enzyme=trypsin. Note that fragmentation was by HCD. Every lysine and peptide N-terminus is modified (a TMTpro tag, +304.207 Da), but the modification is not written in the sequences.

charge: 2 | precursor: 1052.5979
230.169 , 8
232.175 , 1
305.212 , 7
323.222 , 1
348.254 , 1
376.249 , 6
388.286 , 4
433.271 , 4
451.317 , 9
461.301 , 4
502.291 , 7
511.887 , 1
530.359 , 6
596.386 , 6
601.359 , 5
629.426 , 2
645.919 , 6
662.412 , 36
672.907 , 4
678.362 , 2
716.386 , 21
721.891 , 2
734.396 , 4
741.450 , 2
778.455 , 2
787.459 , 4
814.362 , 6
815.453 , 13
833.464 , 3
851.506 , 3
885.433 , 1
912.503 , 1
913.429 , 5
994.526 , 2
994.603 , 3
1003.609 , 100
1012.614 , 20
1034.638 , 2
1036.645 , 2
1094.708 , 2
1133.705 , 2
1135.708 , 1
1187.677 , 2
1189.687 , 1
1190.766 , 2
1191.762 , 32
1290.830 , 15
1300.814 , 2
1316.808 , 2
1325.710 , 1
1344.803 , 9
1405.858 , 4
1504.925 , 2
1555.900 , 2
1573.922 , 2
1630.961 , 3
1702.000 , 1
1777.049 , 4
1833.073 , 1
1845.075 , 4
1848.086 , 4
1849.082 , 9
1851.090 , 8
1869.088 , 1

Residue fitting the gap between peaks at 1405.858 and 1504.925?
The spacing of 99.067 matches valine (V), whose residue mass is 99.068.

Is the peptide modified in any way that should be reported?
Yes, it carries phosphorylation on S3.

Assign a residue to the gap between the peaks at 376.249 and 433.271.
Spacing 57.022 -> glycine (G), residue mass 57.021.

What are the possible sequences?
AGS(ph)VDVPKPNK
Confidence in the match: 99%
Other contenders: none

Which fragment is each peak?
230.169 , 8 ?
232.175 , 1 ?
305.212 , 7 cleaved tag
323.222 , 1 ?
348.254 , 1 a1
376.249 , 6 b1
388.286 , 4 ?
433.271 , 4 b2
451.317 , 9 y1
461.301 , 4 ?
502.291 , 7 b3-H3PO4
511.887 , 1 ?
530.359 , 6 internal PK
596.386 , 6 y5^2
601.359 , 5 b4-H3PO4
629.426 , 2 internal VPK
645.919 , 6 y6^2
662.412 , 36 y3
672.907 , 4 b8-H3PO4^2
678.362 , 2 ?
716.386 , 21 b5-H3PO4
721.891 , 2 b8^2
734.396 , 4 ?
741.450 , 2 internal PKPN
778.455 , 2 b10-H3PO4^2
787.459 , 4 ?
814.362 , 6 b5
815.453 , 13 b6-H3PO4
833.464 , 3 ?
851.506 , 3 ?
885.433 , 1 a6
912.503 , 1 b7-H3PO4
913.429 , 5 b6
994.526 , 2 ?
994.603 , 3 ?
1003.609 , 100 precursor-H3PO4^2
1012.614 , 20 ?
1034.638 , 2 ?
1036.645 , 2 ?
1094.708 , 2 y4
1133.705 , 2 ?
1135.708 , 1 ?
1187.677 , 2 ?
1189.687 , 1 ?
1190.766 , 2 ?
1191.762 , 32 y5
1290.830 , 15 y6
1300.814 , 2 ?
1316.808 , 2 ?
1325.710 , 1 ?
1344.803 , 9 b8-H3PO4
1405.858 , 4 y7
1504.925 , 2 y8
1555.900 , 2 b10-H3PO4
1573.922 , 2 ?
1630.961 , 3 y10-H3PO4
1702.000 , 1 ?
1777.049 , 4 ?
1833.073 , 1 ?
1845.075 , 4 ?
1848.086 , 4 ?
1849.082 , 9 ?
1851.090 , 8 ?
1869.088 , 1 ?

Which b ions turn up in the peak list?
b1, b2, b5, b6 and b8.

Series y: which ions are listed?
y1, y3, y4, y5, y6, y7 and y8.